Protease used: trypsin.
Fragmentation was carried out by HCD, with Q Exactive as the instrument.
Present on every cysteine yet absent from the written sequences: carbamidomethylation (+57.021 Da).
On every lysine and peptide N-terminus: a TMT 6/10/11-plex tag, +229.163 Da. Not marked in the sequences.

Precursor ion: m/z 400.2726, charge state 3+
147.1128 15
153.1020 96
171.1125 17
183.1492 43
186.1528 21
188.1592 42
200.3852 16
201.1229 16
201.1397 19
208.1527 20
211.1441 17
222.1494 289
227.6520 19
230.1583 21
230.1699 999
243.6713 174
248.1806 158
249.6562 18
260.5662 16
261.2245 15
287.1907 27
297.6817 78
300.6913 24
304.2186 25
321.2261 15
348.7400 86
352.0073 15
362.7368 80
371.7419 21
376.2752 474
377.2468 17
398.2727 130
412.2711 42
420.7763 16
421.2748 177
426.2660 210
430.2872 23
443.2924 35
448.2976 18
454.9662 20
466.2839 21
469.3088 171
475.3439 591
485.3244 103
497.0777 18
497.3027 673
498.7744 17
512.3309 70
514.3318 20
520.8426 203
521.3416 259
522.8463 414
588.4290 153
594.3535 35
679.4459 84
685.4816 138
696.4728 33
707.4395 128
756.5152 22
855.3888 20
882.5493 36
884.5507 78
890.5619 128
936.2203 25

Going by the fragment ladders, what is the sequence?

The precursor m/z of 400.2726 at charge 3+ translates to a neutral mass of 1197.796 Da.

y ions, from the C-terminus, starting at water plus a proton (19.018):
y1 376.2752: +357.2574 = K(+229.16)
y2 475.3439: +99.0687 = V
y3 588.4290: +113.0851 = L/I
y4 685.4816: +97.0526 = P
y5 756.5152: +71.0336 = A
Step from the last y ion to MH+: 442.29 = possibly G + R, or N + V, after taking off the terminal +229.16

In the b series, reading runs from the N-terminus and begins at a proton (1.007):
b1 287.1907: +286.1834 = G with the terminal +229.16
b2 443.2924: +156.1017 = R
b3 514.3318: +71.0394 = A

The matched peptide reads GRAPLVK and has a calculated mass of 1197.796 Da. The masses do not tell L from I, so that choice is not read from the ladders.

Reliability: almost certain, 99%
Fragment matches: internal-PL-CO 183.1492; internal-PL 211.1441; b2^2 222.1494; whole tag 230.1699; b1 287.1907; b4-NH3^2 297.6817; b5^2 362.7368; y1 376.2752; b6^2 412.2711; b2-NH3 426.2660; b2 443.2924; y6-NH3^2 448.2976; y2 475.3439; b3-NH3 497.3027; b3 514.3318; y3 588.4290; b4-NH3 594.3535; y4 685.4816; b5-NH3 707.4395; y5 756.5152